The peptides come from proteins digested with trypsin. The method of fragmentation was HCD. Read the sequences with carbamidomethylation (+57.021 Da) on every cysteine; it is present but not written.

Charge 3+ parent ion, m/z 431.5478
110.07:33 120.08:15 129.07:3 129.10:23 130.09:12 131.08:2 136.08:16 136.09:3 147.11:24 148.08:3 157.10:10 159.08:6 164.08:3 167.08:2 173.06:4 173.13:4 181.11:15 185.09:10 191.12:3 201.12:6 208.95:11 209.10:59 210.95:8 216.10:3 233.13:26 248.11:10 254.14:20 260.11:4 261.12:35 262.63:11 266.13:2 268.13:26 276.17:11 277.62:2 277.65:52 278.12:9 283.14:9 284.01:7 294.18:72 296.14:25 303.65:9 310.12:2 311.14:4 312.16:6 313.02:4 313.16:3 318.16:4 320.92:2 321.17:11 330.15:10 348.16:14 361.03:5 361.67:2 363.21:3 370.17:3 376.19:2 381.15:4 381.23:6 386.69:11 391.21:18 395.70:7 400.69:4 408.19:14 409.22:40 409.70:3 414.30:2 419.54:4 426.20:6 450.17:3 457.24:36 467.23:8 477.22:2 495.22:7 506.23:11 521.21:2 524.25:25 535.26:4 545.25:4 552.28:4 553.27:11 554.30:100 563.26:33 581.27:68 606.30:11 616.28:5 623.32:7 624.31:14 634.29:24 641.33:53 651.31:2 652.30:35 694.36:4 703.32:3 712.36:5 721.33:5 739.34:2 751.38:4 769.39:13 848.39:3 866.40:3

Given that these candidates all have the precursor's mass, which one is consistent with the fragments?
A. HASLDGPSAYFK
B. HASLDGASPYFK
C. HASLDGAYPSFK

Candidate B: HASLDGASPYFK.

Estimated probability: 99%
Peak assignments: 147.11 y1 | 294.18 y2 | 457.24 y3 | 554.30 y4 | 277.65 y4(2+) | 641.33 y5 | 321.17 y5(2+) | 712.36 y6 | 769.39 y7 | 209.10 b2 | 296.14 b3 | 409.22 b4 | 524.25 b5 | 262.63 b5(2+) | 581.27 b6 | 652.30 b7 | 739.34 b8 | 370.17 b8(2+) | 129.10 y1-18 | 130.09 y1-17 | 276.17 y2-18 | 623.32 y5-18 | 312.16 y5-18(2+) | 694.36 y6-18 | 751.38 y7-18 | 376.19 y7-18(2+) | 866.40 y8-18 | 278.12 b3-18 | 391.21 b4-18 | 506.23 b5-18 | 563.26 b6-18 | 634.29 b7-18 | 721.33 b8-18 | 409.70 b9-18(2+) | 181.11 a2 | 381.23 a4 | 553.27 a6 | 624.31 a7 | 129.07 internal-GA | 131.08 internal-AS-28 | 157.10 internal-SP-28 | 159.08 internal-AS | 167.08 internal-SP-18 | 173.06 internal-DG | 173.13 internal-SL-28 | 185.09 internal-SP | 201.12 internal-SL | 216.10 internal-GAS | 233.13 internal-PY-28 | 261.12 internal-PY | 283.14 internal-YF-28 | 311.14 internal-YF | 330.15 internal-SPY-18 | 348.16 internal-SPY | 408.19 internal-PYF | 495.22 internal-SPYF | 110.07 imm(H) | 120.08 imm(F) | 136.08 imm(Y)